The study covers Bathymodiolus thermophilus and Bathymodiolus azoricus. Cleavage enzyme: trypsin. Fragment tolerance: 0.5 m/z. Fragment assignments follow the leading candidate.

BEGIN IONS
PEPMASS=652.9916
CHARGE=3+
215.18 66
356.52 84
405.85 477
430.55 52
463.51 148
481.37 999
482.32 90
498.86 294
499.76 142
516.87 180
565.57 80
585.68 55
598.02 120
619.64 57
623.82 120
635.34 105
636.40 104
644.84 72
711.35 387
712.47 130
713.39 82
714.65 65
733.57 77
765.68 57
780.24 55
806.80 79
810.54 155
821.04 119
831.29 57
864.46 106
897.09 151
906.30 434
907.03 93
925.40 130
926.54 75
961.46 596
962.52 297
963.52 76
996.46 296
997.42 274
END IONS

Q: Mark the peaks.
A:
733.57,y7
864.46,y8
961.46,y9
481.37,y9 2+
516.87,y10 2+
623.82,y12 2+
711.35,b6
810.54,b7
405.85,b7 2+
925.40,b8
463.51,b8 2+
996.46,b9
498.86,b9 2+
821.04,b15 2+
906.30,b17 2+
897.09,b17-H2O 2+
712.47,b6 iso1
926.54,b8 iso1
962.52,y9 iso1

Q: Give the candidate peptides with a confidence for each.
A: HSMELLVDAPMDMGLGIK (99%)

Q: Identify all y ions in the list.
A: y7, y8, y9, y10 and y12.

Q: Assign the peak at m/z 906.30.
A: The peak at m/z 906.30 comes from b17 2+, that is, the first 17 residues (HSMELLVDAPMDMGLGI), charge 2+.